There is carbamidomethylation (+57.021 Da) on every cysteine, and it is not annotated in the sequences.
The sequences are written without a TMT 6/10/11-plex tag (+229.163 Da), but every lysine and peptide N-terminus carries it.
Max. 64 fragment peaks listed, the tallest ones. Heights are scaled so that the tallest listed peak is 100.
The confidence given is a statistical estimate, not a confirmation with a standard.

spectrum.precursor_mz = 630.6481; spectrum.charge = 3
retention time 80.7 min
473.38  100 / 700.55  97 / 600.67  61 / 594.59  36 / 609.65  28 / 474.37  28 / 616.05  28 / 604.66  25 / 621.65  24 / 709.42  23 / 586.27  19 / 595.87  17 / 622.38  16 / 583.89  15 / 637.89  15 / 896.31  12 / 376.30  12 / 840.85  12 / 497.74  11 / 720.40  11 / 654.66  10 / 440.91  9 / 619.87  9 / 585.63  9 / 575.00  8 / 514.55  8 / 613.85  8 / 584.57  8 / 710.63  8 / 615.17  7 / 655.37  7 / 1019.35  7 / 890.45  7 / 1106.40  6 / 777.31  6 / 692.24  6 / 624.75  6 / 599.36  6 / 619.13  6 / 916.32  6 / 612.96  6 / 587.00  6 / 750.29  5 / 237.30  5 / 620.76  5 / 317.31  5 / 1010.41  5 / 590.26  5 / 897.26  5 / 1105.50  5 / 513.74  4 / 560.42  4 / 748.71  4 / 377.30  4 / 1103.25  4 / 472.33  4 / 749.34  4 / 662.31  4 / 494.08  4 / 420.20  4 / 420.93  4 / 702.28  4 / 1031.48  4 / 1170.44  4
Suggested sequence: ENYLFNCSCPK [near certain, 99%]
Mods: only the fixed ones | Bonds covered: 6 of 10 | Taxon: Mus musculus | Measured neutral mass: 1888.922 Da
Identified fragments:
376.30 y1
473.38 y2
317.31 y3^2+
720.40 y4
440.91 y5^2+
497.74 y6^2+
1010.41 b6
1170.44 b7
586.27 b7^2+
700.55 b9-H2O^2+ or y9-H2O^2+
709.42 y9^2+ or b9^2+
474.37 y2 isotope

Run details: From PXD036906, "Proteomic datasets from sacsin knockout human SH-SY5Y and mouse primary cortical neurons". Sample source (organism): Mus musculus. The protease here was trypsin. These are CID spectra. MS2 resolution: low (0.5 m/z tolerance).